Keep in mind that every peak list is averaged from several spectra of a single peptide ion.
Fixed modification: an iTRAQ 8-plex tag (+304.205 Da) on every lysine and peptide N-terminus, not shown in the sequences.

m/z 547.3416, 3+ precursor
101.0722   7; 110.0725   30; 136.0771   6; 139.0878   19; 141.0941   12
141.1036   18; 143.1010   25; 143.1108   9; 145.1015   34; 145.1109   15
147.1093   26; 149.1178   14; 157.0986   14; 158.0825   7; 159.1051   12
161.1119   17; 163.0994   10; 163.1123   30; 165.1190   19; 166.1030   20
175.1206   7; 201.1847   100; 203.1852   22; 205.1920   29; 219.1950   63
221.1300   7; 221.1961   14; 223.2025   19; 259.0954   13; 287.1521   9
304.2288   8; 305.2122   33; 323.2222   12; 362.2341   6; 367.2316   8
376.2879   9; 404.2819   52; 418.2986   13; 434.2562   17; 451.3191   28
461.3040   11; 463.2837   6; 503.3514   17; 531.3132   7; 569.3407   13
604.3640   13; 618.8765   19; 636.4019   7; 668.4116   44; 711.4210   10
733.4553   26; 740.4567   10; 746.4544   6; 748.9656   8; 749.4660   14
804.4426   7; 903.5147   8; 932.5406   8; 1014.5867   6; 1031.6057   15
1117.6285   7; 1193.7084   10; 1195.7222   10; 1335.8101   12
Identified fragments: 451.3191 = y1 +K | 636.4019 = y3 +GQ | 733.4553 = y4 +P | 367.2316 = y4^2 | 569.3407 = y7^2 +TFR | 618.8765 = y8^2 +V | 404.2819 = b1 +V | 503.3514 = b2 +V | 376.2879 = a1 | 101.0722 = imm Q | 305.2122 = intact tag
Suggested sequence: VVTFRPGQK
Posterior probability: 99%
Modifications: only the fixed ones; Monoisotopic mass: 1639.0031 Da; Matched intensity: 20%; Cleavages seen: 5 of 8; Source protein: Integration host factor subunit alpha (ihfA, P0A6X7); Protein positions: 78-86; Stretches of unproven order: T3-R5, G7-Q8

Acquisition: The sample is from Escherichia coli. Ions fragmented via HCD.